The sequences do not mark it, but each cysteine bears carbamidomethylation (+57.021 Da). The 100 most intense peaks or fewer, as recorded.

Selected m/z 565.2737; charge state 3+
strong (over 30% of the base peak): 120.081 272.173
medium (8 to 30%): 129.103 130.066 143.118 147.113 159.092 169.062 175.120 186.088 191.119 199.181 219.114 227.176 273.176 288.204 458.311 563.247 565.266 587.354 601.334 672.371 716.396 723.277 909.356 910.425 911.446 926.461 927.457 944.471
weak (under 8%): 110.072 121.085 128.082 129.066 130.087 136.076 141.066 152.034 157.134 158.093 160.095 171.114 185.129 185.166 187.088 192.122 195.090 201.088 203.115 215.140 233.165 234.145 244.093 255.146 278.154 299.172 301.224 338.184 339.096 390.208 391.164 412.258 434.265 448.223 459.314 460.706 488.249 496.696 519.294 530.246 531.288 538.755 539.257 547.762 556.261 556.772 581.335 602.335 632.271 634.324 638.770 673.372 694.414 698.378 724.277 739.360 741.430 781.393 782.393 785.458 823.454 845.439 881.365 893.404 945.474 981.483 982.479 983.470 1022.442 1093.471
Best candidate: (ac)-KYDNCWLALTDPR
Probability correct: 40%
Competing matches: K(ac)YDNCWLALTDPR, 5%
Precursor neutral mass: 1692.799 Da
Assigned peaks (top candidate):
imm. Y	136.076
a1	143.118
y1-NH3	158.093
imm. W	159.092
imm. W 13C	160.095
b1	171.114
y1	175.120
y2-NH3	255.146
y2	272.173
y2 13C	273.176
y4	488.249
b4	563.247
y5	601.334
y5 13C	602.335
y6	672.371
y6 13C	673.372
b5	723.277
b5 13C	724.277
y7	785.458
a6	881.365
b6	909.356
b7	1022.442
b8	1093.471

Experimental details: Sample species: Homo sapiens. Proteins were subjected to digestion with trypsin. Instrument: Q Exactive, HCD.